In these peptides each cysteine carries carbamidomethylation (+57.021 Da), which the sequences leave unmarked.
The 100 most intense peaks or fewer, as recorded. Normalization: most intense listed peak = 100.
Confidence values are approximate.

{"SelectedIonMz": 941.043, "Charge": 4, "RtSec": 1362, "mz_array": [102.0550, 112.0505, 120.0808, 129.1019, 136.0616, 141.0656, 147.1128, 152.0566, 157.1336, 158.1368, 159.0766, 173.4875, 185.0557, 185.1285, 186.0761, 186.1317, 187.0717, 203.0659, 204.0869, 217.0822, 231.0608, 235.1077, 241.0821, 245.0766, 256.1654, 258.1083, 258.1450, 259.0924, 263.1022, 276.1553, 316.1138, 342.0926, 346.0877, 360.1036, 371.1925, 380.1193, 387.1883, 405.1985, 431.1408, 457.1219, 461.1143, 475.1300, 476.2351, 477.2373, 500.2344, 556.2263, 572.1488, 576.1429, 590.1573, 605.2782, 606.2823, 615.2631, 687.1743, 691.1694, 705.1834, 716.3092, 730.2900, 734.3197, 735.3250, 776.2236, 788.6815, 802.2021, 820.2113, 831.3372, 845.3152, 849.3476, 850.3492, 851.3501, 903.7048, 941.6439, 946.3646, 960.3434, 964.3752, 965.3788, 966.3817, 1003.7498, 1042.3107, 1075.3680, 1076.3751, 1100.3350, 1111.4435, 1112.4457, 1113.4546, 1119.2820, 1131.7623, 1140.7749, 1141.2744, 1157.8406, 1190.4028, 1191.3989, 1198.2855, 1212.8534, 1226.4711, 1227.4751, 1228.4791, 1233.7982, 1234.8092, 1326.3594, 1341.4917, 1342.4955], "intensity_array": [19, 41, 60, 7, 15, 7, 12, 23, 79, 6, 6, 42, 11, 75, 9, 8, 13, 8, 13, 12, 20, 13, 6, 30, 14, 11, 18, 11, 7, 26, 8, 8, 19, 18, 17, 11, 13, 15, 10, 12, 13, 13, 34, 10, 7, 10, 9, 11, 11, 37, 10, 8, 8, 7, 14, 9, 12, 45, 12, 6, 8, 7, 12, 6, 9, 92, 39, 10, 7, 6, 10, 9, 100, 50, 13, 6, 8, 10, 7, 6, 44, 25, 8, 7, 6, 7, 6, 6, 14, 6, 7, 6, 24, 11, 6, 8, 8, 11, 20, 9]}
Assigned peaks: {"147.1128": "y1 +K", "276.1553": "y2 +E", "405.1985": "y3 +E", "476.2351": "y4 +A", "605.2782": "y5 +E", "734.3197": "y6 +E", "849.3476": "y7 +D", "964.3752": "y8 +D", "1111.4435": "y9 +F", "556.2263": "y9²⁺", "1226.4711": "y10 +D", "1341.4917": "y11 +D", "1042.3107": "y17²⁺", "185.1285": "b2 +LA", "256.1654": "b3 +A", "371.1925": "b4 +D", "500.2344": "b5 +E", "615.2631": "b6 +D", "730.2900": "b7 +D", "845.3152": "b8 +D", "960.3434": "b9 +D", "1075.3680": "b10 +D", "1190.4028": "b11 +D", "129.1019": "y1-H2O", "258.1450": "y2-H2O", "387.1883": "y3-H2O", "716.3092": "y6-H2O", "831.3372": "y7-H2O", "946.3646": "y8-H2O", "1212.8534": "y20-H2O²⁺", "157.1336": "a2", "159.0766": "internal AD-CO", "187.0717": "internal AD", "203.0659": "internal DD-CO", "217.0822": "internal DE-CO", "231.0608": "internal DD", "235.1077": "internal DF-CO", "241.0821": "internal EE-H2O", "245.0766": "internal DE", "258.1083": "internal AAD", "259.0924": "internal EE", "263.1022": "internal DF", "316.1138": "internal ADE", "342.0926": "internal DED-H2O", "346.0877": "internal DDD", "360.1036": "internal DED", "431.1408": "internal ADED", "461.1143": "internal DDDD", "475.1300": "internal DEDD", "102.0550": "E immonium", "120.0808": "F immonium", "158.1368": "a2 iso1", "186.1317": "b2 iso1", "477.2373": "y4 iso1", "606.2823": "y5 iso1", "735.3250": "y6 iso1", "850.3492": "y7 iso1", "851.3501": "y7 iso2", "965.3788": "y8 iso1", "966.3817": "y8 iso2", "1076.3751": "b10 iso1", "1112.4457": "y9 iso1", "1113.4546": "y9 iso2", "1191.3989": "b11 iso1", "1227.4751": "y10 iso1", "1228.4791": "y10 iso2", "1342.4955": "y11 iso1"}
Peptide candidates:
- LAADEDDDDDDEEDDDEDDDDDDFDDEEAEEK + a calcium ion in place of two protons (+37.947 Da) (site open) - probable, 90%
Source protein: Nucleophosmin (NPM1, P06748); Residues: 158-189; Organism: Homo sapiens

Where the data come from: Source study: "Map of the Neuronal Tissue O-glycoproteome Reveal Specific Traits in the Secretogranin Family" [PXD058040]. The sample was taken from Homo sapiens. Recorded for this sample: strain: SH-SY5Y; material: conditioned culture medium (secretome); genotype: wild type; medium: serum-free RPMI. The digest was prepared with trypsin. Instrument used: Orbitrap Fusion. Fragmentation used: HCD.